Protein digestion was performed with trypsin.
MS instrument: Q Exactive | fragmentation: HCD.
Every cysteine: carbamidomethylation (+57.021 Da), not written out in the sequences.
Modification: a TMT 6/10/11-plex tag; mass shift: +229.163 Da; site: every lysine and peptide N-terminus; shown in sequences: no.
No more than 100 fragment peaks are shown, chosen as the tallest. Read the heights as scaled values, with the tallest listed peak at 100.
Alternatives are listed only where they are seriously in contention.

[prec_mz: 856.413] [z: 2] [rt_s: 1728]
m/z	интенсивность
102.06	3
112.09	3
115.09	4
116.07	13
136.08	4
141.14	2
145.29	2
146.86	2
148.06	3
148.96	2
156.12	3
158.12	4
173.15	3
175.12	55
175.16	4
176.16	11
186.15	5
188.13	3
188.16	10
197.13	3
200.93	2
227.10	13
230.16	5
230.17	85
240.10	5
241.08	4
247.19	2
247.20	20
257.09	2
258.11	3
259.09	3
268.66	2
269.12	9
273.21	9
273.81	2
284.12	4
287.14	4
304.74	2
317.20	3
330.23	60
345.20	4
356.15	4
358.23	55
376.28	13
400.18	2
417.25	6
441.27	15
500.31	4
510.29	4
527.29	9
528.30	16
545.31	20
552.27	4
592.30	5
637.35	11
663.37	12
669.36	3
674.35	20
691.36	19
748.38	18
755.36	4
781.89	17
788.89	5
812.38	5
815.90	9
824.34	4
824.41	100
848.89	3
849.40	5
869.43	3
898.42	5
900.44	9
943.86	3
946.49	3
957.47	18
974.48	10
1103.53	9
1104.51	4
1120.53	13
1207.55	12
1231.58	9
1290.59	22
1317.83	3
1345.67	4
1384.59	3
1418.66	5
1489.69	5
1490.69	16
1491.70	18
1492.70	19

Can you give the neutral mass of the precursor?
1710.811 Da [(m/z − 1.00728) × 2].

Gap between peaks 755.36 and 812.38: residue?
Delta = 57.02; match: glycine (G) (residue mass 57.02).

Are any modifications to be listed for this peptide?
Yep: oxidation on M2.

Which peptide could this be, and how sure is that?
QM(ox)SYGPEEQLER - 0.99

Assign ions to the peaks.
175.12 is y1; 417.25 is y3; 545.31 is y4; 674.35 is y5; 900.44 is y7; 957.47 is y8; 1120.53 is y9; 1207.55 is y10; 358.23 is b1; 592.30 is b3; 755.36 is b4; 812.38 is b5; 287.14 is y2-NH3; 527.29 is y4-H2O; 1290.59 is y11-CH4SO; 441.27 is b2-CH4SO; 528.30 is b3-CH4SO; 691.36 is b4-CH4SO; 748.38 is b5-CH4SO; 974.48 is b7-CH4SO; 1103.53 is b8-CH4SO; 1231.58 is b9-CH4SO; 330.23 is a1; 824.41 is prec-CH4SO++; 284.12 is internal-GPE; 356.15 is internal-PEE; 102.06 is Imm-E; 112.09 is Imm-R-NH3; 136.08 is Imm-Y; 230.17 is whole tag

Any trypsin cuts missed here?
Zero.

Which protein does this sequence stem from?
Patatin-like phospholipase domain-containing protein 7 (Pnpla7, A2AJ88), residues 339 to 350.